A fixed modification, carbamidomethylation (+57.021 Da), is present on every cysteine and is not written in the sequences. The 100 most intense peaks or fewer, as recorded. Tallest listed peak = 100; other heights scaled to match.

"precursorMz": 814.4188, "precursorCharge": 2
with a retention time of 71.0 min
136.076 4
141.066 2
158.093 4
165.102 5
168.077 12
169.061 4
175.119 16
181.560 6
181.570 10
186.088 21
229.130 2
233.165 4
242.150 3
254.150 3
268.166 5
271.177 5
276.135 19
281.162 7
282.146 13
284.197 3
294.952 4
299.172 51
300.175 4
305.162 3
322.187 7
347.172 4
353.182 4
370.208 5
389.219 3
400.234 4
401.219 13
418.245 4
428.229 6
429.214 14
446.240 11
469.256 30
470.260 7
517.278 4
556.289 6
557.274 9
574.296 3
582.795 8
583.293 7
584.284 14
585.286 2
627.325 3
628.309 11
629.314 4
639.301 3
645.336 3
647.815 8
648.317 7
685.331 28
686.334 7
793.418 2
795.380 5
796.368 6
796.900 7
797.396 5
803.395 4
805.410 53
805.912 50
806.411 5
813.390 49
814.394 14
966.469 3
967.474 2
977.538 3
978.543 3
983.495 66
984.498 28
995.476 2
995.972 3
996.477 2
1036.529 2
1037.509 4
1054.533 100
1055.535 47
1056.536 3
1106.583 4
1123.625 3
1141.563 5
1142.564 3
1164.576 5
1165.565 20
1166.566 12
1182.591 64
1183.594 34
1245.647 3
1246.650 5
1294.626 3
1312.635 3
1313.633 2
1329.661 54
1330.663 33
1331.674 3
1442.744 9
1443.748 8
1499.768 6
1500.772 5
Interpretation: QGLFQAK[Acetyl]QTDFFR - 99%
PTMs: acetylation on K7; Calculated monoisotopic mass: 1626.8154 Da; Bond coverage: 11 of 12; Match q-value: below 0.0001; Measured neutral mass: 1626.823 Da
Assignments: 175.119 [y1], 322.187 [y2], 469.256 [y3], 584.284 [y4], 685.331 [y5], 983.495 [y7], 1054.533 [y8], 1182.591 [y9], 1329.661 [y10], 1442.744 [y11], 1499.768 [y12], 186.088 [b2], 299.172 [b3], 446.240 [b4], 574.296 [b5], 645.336 [b6], 305.162 [y2-NH3], 795.380 [y6-H2O], 796.368 [y6-NH3], 966.469 [y7-NH3], 1036.529 [y8-H2O], 1037.509 [y8-NH3], 1164.576 [y9-H2O], 1165.565 [y9-NH3], 582.795 [y9-H2O(2+)], 1312.635 [y10-NH3], 168.077 [b2-H2O], 169.061 [b2-NH3], 281.162 [b3-H2O], 282.146 [b3-NH3], 428.229 [b4-H2O], 429.214 [b4-NH3], 556.289 [b5-H2O], 557.274 [b5-NH3], 627.325 [b6-H2O], 628.309 [b6-NH3], 1141.563 [b10-H2O], 158.093 [a2], 271.177 [a3], 418.245 [a4], 805.410 [precursor-H2O(2+)], 242.150 [int(AK[Acetyl])], 276.135 [int(FQ)], 347.172 [int(FQA)], 370.208 [int(QAK[Acetyl])], 389.219 [int(LFQ)], 517.278 [int(FQAK[Acetyl])], 300.175 [b3 13C], 470.260 [y3 13C], 583.293 [y9-H2O(2+) 13C], 585.286 [y4 13C], 629.314 [b6-NH3 13C], 686.334 [y5 13C], 805.912 [precursor-H2O(2+) 13C], 806.411 [precursor-H2O(2+) 13C2], 967.474 [y7-NH3 13C], 984.498 [y7 13C], 1055.535 [y8 13C], 1056.536 [y8 13C2], 1142.564 [b10-H2O 13C], 1166.566 [y9-NH3 13C], 1183.594 [y9 13C], 1313.633 [y10-NH3 13C], 1330.663 [y10 13C], 1331.674 [y10 13C2], 1443.748 [y11 13C], 1500.772 [y12 13C]

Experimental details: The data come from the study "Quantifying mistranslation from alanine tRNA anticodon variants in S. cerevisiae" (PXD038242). Organism(s): Saccharomyces cerevisiae. For digestion, trypsin was used. Instrument = Orbitrap Eclipse; fragmentation = HCD.